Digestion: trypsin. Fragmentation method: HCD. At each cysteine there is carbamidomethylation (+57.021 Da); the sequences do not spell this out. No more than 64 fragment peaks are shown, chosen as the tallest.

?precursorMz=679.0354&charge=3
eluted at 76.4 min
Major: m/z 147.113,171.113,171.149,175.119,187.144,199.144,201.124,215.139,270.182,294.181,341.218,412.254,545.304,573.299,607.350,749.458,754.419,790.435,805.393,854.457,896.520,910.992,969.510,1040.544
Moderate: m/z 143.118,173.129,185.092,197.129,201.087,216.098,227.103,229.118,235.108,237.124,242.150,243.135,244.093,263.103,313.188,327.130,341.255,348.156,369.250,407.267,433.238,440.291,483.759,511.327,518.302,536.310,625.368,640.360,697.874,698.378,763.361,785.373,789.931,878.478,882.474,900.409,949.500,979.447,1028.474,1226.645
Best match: VVAVAAGGPSSVASQFAEIFK
Probability correct: 99%
PTMs: none
Chemical formula: C93H147N23O28
Mass error: +2.8 ppm
Bond coverage: 16 of 20
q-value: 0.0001
Measured neutral mass: 2034.084 Da
Residues the ladder does not order: P9-S10, S11-V12
Marked peaks:
199.14 → b2
270.18 → b3
1040.54 → y9
754.42 → y6
969.51 → y8
171.15 → a2
215.14 → EI-CO internal
294.18 → y2
147.11 → y1
607.35 → y5
171.11 → VA internal
341.22 → VAVA internal
216.10 → SQ internal
407.27 → y3
536.31 → y4
242.15 → AVA internal
369.25 → b4
143.12 → VA-CO internal
313.19 → AVAA internal
882.47 → y7
625.37 → b8
348.16 → FAE internal
511.33 → b6
243.14 → EI internal
518.30 → y4-H2O
440.29 → b5
341.26 → a4
878.48 → b11-H2O
185.09 → PS internal
1226.65 → y11
201.09 → AE internal